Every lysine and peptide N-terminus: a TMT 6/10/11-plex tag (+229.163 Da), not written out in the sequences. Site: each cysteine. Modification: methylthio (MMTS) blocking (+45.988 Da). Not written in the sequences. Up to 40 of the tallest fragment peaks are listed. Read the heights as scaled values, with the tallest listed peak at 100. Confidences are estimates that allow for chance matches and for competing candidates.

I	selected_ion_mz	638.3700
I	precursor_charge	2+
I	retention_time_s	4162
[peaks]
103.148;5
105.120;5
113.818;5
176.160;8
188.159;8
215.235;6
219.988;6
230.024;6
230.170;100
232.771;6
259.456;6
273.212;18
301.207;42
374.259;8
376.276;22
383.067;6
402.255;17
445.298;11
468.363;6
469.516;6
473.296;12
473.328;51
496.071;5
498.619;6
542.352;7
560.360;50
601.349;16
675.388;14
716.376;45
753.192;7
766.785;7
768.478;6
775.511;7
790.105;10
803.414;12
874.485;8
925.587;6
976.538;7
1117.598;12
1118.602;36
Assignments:
230.17,tag ion
473.33,y2+
560.36,y3+
716.38,b5+
301.21,b1+
376.28,y1+
273.21,a1+
402.26,b2+
601.35,b4+
675.39,y4+
473.30,b3+
803.41,b6+
445.30,a3+
874.49,y6+
374.26,a2+
542.35,y3-H2O+
Sequences that fit: {"ATAQDSPK": "99%"}
Elemental formula: C49[13C]8H96N12[15N]2O18 | Calculated mass: 1274.7236 Da | Precursor error: +1.4 ppm | Explained intensity: 70% | Backbone bonds with an ion: 7 of 7 | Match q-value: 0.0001 | From protein: Apoptosis-inducing factor 1, mitochondrial (AIFM1, G1SIM3) | Location: 511-518 | Measured neutral mass: 1274.725 Da

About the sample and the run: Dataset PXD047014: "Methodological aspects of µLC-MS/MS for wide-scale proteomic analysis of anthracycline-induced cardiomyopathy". The analysed material came from Oryctolagus cuniculus. Peptides were produced with trypsin as the protease. The mass spectrometer used was Q Exactive, with HCD as the fragmentation method.